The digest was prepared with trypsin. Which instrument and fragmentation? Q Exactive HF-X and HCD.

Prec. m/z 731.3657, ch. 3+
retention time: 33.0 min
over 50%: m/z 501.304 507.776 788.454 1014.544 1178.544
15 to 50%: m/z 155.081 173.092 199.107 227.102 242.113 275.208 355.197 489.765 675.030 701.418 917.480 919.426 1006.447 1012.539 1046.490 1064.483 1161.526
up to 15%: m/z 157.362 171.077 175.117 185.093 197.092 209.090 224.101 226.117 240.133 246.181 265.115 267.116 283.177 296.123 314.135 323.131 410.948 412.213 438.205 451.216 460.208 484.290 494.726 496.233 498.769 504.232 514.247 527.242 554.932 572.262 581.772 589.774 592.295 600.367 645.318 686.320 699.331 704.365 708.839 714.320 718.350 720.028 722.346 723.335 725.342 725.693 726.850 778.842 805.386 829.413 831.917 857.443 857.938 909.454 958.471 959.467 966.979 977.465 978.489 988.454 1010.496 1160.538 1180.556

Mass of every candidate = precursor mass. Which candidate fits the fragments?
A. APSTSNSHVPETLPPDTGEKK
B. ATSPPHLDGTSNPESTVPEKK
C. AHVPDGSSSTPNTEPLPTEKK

The answer is B. Matched b and y fragment ions: 1 for A, 16 for B and 1 for C.

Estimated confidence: high, 99%
Assignments: 155.081: b2-H2O, 173.092: b2, 185.093: int. SP, 199.107: int. PE-CO, 209.090: int. PE-H2O, 227.102: int. PE, 242.113: b3-H2O, 275.208: y2, 296.123: int. PES-H2O, 314.135: int. PES, 355.197: int. PEK, 498.769: y9-H2O 2+, 501.304: y4, 507.776: y9 2+, 514.247: int. PESTV, 589.774: b12 2+, 600.367: y5, 701.418: y6, 704.365: b7, 725.693: prec-NH3 3+, 788.454: y7, 909.454: y17-H2O 2+, 917.480: y8, 958.471: y18-NH3 2+, 959.467: b10-H2O, 966.979: y18 2+, 977.465: b10, 1010.496: y19 2+, 1014.544: y9, 1046.490: b11-H2O, 1064.483: b11, 1160.538: b12-H2O, 1161.526: b12-NH3, 1178.544: b12